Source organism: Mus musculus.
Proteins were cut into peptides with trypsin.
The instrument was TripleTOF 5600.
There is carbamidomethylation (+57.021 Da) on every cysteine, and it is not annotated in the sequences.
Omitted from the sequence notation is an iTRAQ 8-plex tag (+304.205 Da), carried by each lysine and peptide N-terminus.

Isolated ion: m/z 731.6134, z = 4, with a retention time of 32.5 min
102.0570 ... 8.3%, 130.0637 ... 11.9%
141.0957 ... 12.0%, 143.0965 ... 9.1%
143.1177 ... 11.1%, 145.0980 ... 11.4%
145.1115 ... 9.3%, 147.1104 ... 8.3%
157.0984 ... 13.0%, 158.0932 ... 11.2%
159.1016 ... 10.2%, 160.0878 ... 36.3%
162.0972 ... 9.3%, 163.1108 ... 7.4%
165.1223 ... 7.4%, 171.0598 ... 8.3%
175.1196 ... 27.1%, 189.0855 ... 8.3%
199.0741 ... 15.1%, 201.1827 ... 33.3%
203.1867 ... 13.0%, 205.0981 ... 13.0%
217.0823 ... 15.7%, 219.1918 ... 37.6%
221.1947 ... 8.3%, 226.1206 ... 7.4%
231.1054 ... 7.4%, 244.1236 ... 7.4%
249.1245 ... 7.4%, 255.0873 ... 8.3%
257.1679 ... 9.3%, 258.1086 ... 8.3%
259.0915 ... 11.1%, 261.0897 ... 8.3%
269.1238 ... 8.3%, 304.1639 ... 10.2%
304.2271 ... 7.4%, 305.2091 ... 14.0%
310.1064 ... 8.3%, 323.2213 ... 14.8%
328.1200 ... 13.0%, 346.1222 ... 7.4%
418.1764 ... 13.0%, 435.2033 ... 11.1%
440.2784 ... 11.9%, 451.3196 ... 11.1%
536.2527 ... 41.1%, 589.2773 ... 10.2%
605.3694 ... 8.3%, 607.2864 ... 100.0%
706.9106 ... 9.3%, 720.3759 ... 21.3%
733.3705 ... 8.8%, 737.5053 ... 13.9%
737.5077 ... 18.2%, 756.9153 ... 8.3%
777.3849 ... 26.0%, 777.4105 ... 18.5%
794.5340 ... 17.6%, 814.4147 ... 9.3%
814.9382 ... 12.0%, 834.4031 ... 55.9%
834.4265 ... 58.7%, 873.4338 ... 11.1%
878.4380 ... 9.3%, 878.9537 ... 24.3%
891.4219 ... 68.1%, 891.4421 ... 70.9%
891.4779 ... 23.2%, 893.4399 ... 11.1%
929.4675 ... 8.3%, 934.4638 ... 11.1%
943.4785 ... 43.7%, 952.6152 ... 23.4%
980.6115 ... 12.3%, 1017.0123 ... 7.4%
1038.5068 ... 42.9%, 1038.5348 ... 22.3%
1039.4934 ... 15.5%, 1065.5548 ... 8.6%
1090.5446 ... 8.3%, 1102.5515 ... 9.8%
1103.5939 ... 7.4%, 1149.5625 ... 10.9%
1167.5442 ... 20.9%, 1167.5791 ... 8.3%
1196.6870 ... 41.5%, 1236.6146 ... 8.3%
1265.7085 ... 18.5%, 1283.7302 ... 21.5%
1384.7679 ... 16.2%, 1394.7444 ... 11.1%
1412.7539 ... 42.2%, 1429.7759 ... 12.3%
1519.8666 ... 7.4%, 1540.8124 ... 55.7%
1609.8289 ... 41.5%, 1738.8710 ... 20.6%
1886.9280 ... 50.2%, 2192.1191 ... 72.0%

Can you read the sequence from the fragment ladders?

The neutral mass of the precursor (m/z 731.6134, 4+) is 2922.424 Da.

y series, read from the C-terminus, starting from water plus a proton (19.018):
y1 175.1196: +156.1018 = R
y2 304.1639: +129.0443 = E
y3 435.2033: +131.0394 = M
y4 536.2527: +101.0494 = T
y5 607.2864: +71.0337 = A
y6 720.3759: +113.0895 = L/I
y7 777.3849: +57.0090 = G
y8 834.4031: +57.0182 = G
y9 891.4421: +57.0390 = G
y10 1038.5068: +147.0647 = F
y11 1167.5442: +129.0374 = E
Remaining mass between the last y ion and MH+: 1755.89 = an unread stretch

b series, N-terminal residue first, counted from a proton (1.007):
b1 737.5077: +736.5004 = K(+304.21) with the terminal +304.21
b2 794.5340: +57.0263 = G
b3 980.6115: +186.0775 = W
b5 1196.6870: +216.0755 = a mass that would fit D + T, or E + S
b6 1283.7302: +87.0432 = S
b7 1412.7539: +129.0237 = E
b8 1540.8124: +128.0585 = Q

Across the two ladders, b 1540.8124 to the complement of y 1167.5442: 216.08 = a mass that would fit D + T, or E + S

The steps fix KGW[216.0755 Da]SEQ[216.08 Da]EFGGGLATMER, where a mass stands for residues that they leave open. I and L are not distinguished.

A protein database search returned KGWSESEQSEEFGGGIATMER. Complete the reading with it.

216.0755: SE, 216.075 by calculation
216.08: SE, 216.075 by calculation
Whole peptide: calculated 2922.428 Da, measured 2922.424.

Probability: 99%
Peak annotations:
| m/z | ion |
|---|---|
| 607.2864 | y5 |
| 891.4421 | y9 |
| 834.4031 | y8 |
| 1540.8124 | b8 |
| 943.4785 | b11(2+) |
| 1038.5068 | y10 |
| 1412.7539 | b7 |
| 1196.6870 | b5 |
| 1609.8289 | b9-H2O |
| 536.2527 | y4 |
| 175.1196 | y1 |
| 777.3849 | y7 |
| 878.9537 | b10(2+) |
| 952.6152 | a3 |
| 1283.7302 | b6 |
| 720.3759 | y6 |
| 1167.5442 | y11 |
| 1738.8710 | b10-H2O |
| 1265.7085 | b6-H2O |
| 737.5077 | b1 |
| 794.5340 | b2 |
| 1384.7679 | a7 |
| 217.0823 | int SE |
| 205.0981 | int FG |
| 418.1764 | y3-NH3 |
| 980.6115 | b3 |
| 158.0932 | y1-NH3 |
| 873.4338 | y9-H2O |
| 259.0915 | int EE |
| 435.2033 | y3 |
| 934.4638 | b11-H2O(2+) |
| 1394.7444 | b7-H2O |
| 304.1639 | y2 |
| 589.2773 | y5-H2O |
| 1102.5515 | b15(2+) |
| 814.4147 | b9(2+) |
| 189.0855 | int SE-CO |
| 258.1086 | int EQ |
| 261.0897 | int ME |
| 1236.6146 | b18-NH3(2+) |
| 346.1222 | int ESE |
| 1017.0123 | b12(2+) |